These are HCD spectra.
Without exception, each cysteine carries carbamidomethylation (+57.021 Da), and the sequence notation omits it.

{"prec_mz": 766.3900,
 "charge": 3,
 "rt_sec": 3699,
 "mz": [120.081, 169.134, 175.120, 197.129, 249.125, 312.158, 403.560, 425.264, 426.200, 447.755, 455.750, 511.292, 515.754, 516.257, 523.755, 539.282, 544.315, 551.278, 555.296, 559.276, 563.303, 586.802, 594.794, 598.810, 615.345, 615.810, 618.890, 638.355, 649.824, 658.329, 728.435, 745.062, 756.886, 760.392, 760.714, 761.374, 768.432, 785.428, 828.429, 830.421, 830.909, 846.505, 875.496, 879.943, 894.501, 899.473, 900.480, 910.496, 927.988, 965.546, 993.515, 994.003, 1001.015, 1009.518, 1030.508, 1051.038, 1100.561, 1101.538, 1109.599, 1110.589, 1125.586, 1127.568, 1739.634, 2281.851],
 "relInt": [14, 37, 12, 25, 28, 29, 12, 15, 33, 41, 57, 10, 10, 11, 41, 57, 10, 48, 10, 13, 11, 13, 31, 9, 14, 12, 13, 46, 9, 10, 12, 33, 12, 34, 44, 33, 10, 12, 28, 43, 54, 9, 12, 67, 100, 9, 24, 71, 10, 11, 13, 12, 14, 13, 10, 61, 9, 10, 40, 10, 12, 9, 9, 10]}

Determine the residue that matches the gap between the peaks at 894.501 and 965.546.
The observed gap, 71.045, agrees with the residue mass of alanine (A), 71.037.

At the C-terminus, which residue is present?
R = arginine.

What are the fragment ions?
175.12: y1 +R | 425.26: y3 +HL | 894.50: y7 | 447.76: y7^2 | 965.55: y8 +A | 1109.60: y10 +GS | 555.30: y10^2 | 756.89: y14^2 | 830.42: y15^2 +F | 879.94: y16^2 +V | 993.52: y18^2 +NI | 1051.04: y19^2 +D | 1100.56: y20^2 +V | 197.13: b2 +PV | 312.16: b3 +D | 426.20: b4 +N | 539.28: b5 +I | 638.36: b6 +V | 785.43: b7 +F | 899.47: b8 +N | 927.99: y17-17^2 | 169.13: a2 | 511.29: a5 | 745.06: prec-64^3 | 760.39: prec-18^3 | 760.71: prec-17^3 | 120.08: F immonium

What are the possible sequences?
PVDNIVFNM[+15.9949]AAGSAPMQLHLR - 0.99

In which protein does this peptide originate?
Apolipoprotein M (APOM, O95445), residues 65 to 85.

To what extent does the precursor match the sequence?
The calculated m/z is 766.3892, so the error is +1.1 ppm.

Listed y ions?
y1, y3, y7, y8, y10, y14, y15, y16, y18, y19 and y20.

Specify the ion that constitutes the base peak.
At m/z 894.501 the ion is y7, which denotes the last 7 residues (PMQLHLR), charge 1+.